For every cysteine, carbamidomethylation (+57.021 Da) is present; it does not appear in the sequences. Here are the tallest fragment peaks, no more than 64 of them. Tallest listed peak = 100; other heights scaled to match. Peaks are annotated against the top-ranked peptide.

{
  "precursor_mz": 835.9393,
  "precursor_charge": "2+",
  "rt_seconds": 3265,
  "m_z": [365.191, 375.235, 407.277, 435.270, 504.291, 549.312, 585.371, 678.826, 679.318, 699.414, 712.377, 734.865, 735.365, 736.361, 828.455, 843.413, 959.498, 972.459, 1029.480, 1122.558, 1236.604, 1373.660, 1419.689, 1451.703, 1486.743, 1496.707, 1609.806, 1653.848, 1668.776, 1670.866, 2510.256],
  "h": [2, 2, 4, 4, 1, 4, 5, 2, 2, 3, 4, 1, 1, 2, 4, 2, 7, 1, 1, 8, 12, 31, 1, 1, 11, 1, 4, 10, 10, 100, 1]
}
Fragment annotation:
375.235 y3 +TVR
585.371 y5 +PI
699.414 y6 +N
828.455 y7 +E
959.498 y8 +M
1122.558 y9 +Y
1236.604 y10 +N
1373.660 y11 +H
1486.743 y12 +L
435.270 b4
549.312 b5 +N
712.377 b6 +Y
843.413 b7 +M
972.459 b8 +E
678.826 y11-NH3²⁺
734.865 y12-H2O²⁺
735.365 y12-NH3²⁺
407.277 a4
1670.866 prec
365.191 int LHN
Putative IDs: {"AILHNYMENPITVR": "99%"}
Precursor error: +1.8 ppm
Matched intensity: 86%
Bonds covered: 9 of 13
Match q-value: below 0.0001
From protein: Complement C3-like (LOC115178882, A0A674EEZ3)
Location: 838-851
Observed mass: 1669.864 Da
Residues whose order the peaks leave open: A1-I2, P10-I11, T12-R14

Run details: Protein digestion was performed with trypsin. MS used: timsTOF Pro.